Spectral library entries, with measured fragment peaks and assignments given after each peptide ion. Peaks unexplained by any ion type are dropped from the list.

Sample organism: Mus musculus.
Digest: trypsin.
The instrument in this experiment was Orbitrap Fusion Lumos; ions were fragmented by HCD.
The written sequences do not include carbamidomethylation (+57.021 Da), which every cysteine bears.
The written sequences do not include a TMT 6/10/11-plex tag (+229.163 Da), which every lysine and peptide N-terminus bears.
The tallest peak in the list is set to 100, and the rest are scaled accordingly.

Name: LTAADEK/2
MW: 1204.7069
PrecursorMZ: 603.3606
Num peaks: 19
230.17 100 tag ion
315.26 16 a1
343.25 23 b1
376.28 47 y1
416.31 3 a2
444.30 19 b2
487.31 6 y2-H2O
487.34 3 a3
505.32 42 y2
515.34 12 b3
586.38 12 b4
594.36 5 precursor-H2O 2+
620.35 11 y3
691.38 13 y4
701.40 34 b5
762.42 14 y5
802.45 4 a6
830.45 9 b6
863.47 34 y6
Conf.: very high

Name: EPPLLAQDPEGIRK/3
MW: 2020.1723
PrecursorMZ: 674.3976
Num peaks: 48
183.15 4 int(PL-CO)
211.14 3 int(PL)
230.17 36 tag ion
308.20 7 int(PPL)
324.23 3 int(PLL)
331.22 21 a1
351.74 14 y4 2+
359.21 34 b1
376.28 12 y1
421.28 6 int(PPLL)
455.79 2 y6-H2O 2+
456.26 5 b2
456.28 5 y6-NH3 2+
464.79 100 y6 2+
492.32 3 int(PPLLA)
515.35 3 y2-NH3
553.31 3 int(PEGIR)
555.00 3 y13 3+
555.33 3 y13 3+ 13C
621.85 2 y9 2+
638.35 4 int(PLLAQD)
638.41 4 a4
666.40 15 b4
678.40 3 y10 2+
678.90 4 y10 2+ 13C
685.46 9 y4-NH3
702.48 3 y4
734.94 3 y11 2+
751.49 3 a5
774.46 11 y12-H2O 2+
779.49 8 b5
783.46 8 y12 2+
783.97 12 y12 2+ 13C
814.50 3 y5-NH3
823.48 3 y13-NH3 2+
823.98 3 y13-NH3 2+ 13C
831.99 21 y13 2+
832.49 35 y13 2+ 13C
850.52 5 b6
911.55 8 y6-NH3
928.58 29 y6
978.58 2 b7
1093.61 21 b8
1171.66 3 y8
1190.67 2 b9
1242.70 4 y9
1243.70 6 y9 13C
1355.78 3 y10
Conf.: very high

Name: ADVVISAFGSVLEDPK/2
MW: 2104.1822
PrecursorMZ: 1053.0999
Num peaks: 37
230.17 20 tag ion
273.21 3 a1
301.21 3 b1
376.28 10 y1
416.23 34 b2
473.33 100 y2
487.31 4 a3
515.30 25 b3
586.38 5 a4
588.36 4 y3
614.37 33 b4
699.46 2 a5
717.40 2 y4
727.46 16 b5
786.49 1 a6
796.48 5 b6-H2O
814.49 10 b6
830.48 2 y5
857.53 1 a7
867.51 6 b7-H2O
885.52 7 b7
1004.60 1 a8
1032.59 4 b8
1073.60 2 y8
1074.61 2 y8 13C
1089.61 3 b9
1090.62 3 b9 13C
1158.64 2 b10-H2O
1159.64 2 b10-H2O 13C
1176.65 3 b10
1177.65 4 b10 13C
1220.67 1 y9
1221.67 1 y9 13C
1257.70 2 b11-H2O
1378.74 1 y11
1379.74 2 y11 13C
1632.86 2 b14
Conf.: very high

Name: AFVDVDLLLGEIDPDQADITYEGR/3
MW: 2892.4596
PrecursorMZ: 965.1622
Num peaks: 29
120.08 15 imm(F)
136.08 15 imm(Y)
175.12 16 y1
187.07 6 int(GE)
187.11 7 int(VD-CO)
201.12 8 int(DL-CO)
215.10 12 int(VD)
229.12 9 int(DL)
230.17 30 tag ion
232.14 10 y2
300.16 9 int(LGE)
301.21 5 b1
527.21 5 int(PDQAD)
547.35 10 b3
625.29 16 y5
662.37 28 b4
738.38 17 y6
761.44 7 b5
853.40 7 y7
876.47 100 b6
924.44 5 y8
961.56 5 a7
989.55 53 b7
1034.48 5 y9-H2O
1052.50 22 y9
1102.63 17 b8
1246.57 5 y11-H2O
1264.58 62 y11
1379.61 9 y12
Conf.: very high